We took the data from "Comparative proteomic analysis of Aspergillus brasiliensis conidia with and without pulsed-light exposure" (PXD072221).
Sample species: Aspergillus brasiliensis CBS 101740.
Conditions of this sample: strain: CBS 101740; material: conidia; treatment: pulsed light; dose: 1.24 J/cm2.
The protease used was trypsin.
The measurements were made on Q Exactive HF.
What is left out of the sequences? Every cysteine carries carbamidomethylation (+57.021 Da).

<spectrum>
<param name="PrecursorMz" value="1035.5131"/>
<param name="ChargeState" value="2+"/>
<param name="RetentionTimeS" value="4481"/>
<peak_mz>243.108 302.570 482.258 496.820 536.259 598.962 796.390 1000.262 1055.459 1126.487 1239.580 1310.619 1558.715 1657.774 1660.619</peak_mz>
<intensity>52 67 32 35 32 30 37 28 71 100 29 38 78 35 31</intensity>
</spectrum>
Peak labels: {"internal NQ": 243.108, "y4+": 482.258, "y7+": 796.390, "y10+": 1055.459, "y11+": 1126.487, "y12+": 1239.580, "y13+": 1310.619, "y15+": 1558.715, "y16+": 1657.774}
Proposed sequence: GLNQVFTALAGSDANETAYK [90%]
Modifications: none
Theoretical neutral mass: 2069.0065 Da
Precursor mass error: +2.5 ppm
Intensity explained: 68%
Bond coverage: 8 of 19
Species: Aspergillus brasiliensis
Measured neutral mass: 2069.012 Da
Residues whose order the peaks leave open: G1-Q4, F6-T7, G11-D13, A14-E16, T17-K20